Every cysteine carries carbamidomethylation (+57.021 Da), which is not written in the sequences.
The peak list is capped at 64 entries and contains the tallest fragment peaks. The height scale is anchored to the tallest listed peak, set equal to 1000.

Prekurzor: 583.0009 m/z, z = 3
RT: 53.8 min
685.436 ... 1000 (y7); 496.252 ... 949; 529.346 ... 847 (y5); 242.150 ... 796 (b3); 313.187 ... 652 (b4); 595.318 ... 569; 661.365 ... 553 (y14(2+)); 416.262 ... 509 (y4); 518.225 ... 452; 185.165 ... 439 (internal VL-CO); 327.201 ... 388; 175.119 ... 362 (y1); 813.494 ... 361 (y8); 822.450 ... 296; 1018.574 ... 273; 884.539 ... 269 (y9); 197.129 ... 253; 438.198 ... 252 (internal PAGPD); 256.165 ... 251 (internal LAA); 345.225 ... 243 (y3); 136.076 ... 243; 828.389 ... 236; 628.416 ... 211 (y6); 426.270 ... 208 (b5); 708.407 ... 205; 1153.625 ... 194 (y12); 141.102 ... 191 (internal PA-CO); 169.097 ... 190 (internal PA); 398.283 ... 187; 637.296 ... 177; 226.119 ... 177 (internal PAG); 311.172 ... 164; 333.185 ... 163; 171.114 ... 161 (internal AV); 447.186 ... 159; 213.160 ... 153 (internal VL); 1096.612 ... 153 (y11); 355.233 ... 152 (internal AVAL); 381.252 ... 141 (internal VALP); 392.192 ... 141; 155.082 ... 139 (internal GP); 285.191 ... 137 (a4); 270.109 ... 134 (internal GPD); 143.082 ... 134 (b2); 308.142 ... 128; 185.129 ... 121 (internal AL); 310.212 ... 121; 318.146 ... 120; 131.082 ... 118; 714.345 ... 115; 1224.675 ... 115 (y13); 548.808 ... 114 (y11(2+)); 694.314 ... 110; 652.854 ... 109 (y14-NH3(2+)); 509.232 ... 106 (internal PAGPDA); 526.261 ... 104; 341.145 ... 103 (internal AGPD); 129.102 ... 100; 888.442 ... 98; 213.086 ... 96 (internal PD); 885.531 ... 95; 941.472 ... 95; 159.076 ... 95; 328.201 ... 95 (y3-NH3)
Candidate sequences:
1. AAVALPAGPDAQGVLAAVR [99%]
Mods: none; Molecular formula: C77H131N23O23; Calculated monoisotopic mass: 1745.9788 Da; Precursor error: +1.2 ppm; Backbone bonds with an ion: 15 of 18; Source protein: L-cysteine:1D-myo-inositol 2-amino-2-deoxy-alpha-D-glucopyranoside ligase (mshC, Q0RLV2); Order not fixed by the main ion series: P9-D10, A17-V18

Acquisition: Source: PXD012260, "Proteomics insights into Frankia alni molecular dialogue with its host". Sample from Frankia alni ACN14a. Sample details: strain: ACN14a. Proteins were cut into peptides with trypsin. Acquisition was done on Q Exactive.